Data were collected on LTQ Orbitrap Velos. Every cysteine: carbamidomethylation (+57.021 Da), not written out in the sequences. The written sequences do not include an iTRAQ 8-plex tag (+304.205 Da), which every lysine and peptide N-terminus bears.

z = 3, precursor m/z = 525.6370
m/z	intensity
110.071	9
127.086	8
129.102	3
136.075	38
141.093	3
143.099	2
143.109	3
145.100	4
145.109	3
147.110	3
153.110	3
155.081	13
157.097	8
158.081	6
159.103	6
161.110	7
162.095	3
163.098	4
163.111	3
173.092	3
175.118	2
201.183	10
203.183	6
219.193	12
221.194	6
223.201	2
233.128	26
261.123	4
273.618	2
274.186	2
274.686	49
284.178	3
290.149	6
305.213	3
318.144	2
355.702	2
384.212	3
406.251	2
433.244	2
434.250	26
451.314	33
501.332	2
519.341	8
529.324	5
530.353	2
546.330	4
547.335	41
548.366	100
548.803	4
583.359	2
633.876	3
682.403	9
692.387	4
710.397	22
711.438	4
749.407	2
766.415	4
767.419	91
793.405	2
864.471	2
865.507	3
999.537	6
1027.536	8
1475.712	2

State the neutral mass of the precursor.
Applying (m/z − 1.00728) × 3 yields 1573.889 Da.

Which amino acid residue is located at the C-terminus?
K, that is, lysine.

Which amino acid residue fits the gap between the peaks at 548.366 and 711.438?
The spacing comes out at 163.072. That corresponds to tyrosine (Y), residue mass 163.063.

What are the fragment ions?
{"int. GP-CO": 127.086, "immonium Y": 136.075, "int. GP": 155.081, "int. PY-CO": 233.128, "int. PY": 261.123, "y2++": 274.686, "tag ion": 305.213, "int. YGP": 318.144, "a1+": 406.251, "b1+": 434.250, "y1+": 451.314, "a2+": 519.341, "b2-H2O+": 529.324, "y2-H2O+": 530.353, "b2+": 547.335, "y2+": 548.366, "a3+": 682.403, "b3-H2O+": 692.387, "b3+": 710.397, "y3+": 711.438, "b4-H2O+": 749.407, "b4+": 767.419, "b5+": 864.471, "y5+": 865.507, "a6+": 999.537, "b6+": 1027.536}

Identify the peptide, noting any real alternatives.
1. ELYGPYPK 99%

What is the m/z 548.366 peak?
What appears at m/z 548.366 is y2+, namely the last 2 residues (PK), charge 1+.

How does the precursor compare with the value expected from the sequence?
Compared with the calculated m/z (525.6395), the error amounts to -4.7 ppm.